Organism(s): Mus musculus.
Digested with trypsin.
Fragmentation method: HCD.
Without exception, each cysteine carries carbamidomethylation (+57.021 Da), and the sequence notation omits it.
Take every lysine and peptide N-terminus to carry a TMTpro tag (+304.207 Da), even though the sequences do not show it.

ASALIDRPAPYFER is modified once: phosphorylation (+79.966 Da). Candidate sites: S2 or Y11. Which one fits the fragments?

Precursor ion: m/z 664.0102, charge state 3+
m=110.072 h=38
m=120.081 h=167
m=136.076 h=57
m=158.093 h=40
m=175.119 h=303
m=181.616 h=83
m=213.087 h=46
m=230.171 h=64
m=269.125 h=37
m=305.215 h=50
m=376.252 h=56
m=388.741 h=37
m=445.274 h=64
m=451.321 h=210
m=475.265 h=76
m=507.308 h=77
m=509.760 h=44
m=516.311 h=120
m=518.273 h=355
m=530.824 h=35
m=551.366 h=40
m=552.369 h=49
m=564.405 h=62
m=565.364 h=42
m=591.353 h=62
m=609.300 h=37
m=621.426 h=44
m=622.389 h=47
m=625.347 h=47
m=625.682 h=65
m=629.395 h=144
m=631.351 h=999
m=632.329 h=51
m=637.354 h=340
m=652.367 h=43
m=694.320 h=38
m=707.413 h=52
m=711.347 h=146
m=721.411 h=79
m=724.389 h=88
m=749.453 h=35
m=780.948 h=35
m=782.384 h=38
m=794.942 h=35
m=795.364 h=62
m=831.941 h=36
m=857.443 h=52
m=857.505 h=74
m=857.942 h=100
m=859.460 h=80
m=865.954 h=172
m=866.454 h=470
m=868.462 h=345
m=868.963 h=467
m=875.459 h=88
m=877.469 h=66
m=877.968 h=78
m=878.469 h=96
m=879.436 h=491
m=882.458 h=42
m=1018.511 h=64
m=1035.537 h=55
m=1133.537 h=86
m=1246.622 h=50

The signal assigned to y8^2 at 518.273, y5 at 711.347 and y7 at 879.436 is compatible with S2 and not with Y11. AS[Phospho]ALIDRPAPYFER, with S2 as the site.

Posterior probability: 99%
Assignments:
| m/z | ion |
|---|---|
| 120.08 | imm(F) |
| 136.08 | imm(Y) |
| 158.09 | y1-NH3 |
| 175.12 | y1 |
| 305.22 | whole tag |
| 376.25 | b1 |
| 445.27 | b2-H3PO4 |
| 507.31 | b7-H3PO4^2 |
| 509.76 | y8-NH3^2 |
| 516.31 | b3-H3PO4 |
| 518.27 | y8^2 |
| 591.35 | b9-H3PO4^2 |
| 629.40 | b4-H3PO4 |
| 631.35 | parent-H3PO4^3 |
| 632.33 | y10^2 |
| 694.32 | y5-NH3 |
| 711.35 | y5 |
| 721.41 | b11-H3PO4^2 |
| 724.39 | y12^2 |
| 782.38 | y6 |
| 794.94 | b12-H3PO4^2 |
| 857.51 | b6-H3PO4 |
| 859.46 | b13-H3PO4^2 |
| 879.44 | y7 |
| 1018.51 | y8-NH3 |
| 1035.54 | y8 |
| 1133.54 | y9-NH3 |
| 1246.62 | y10-NH3 |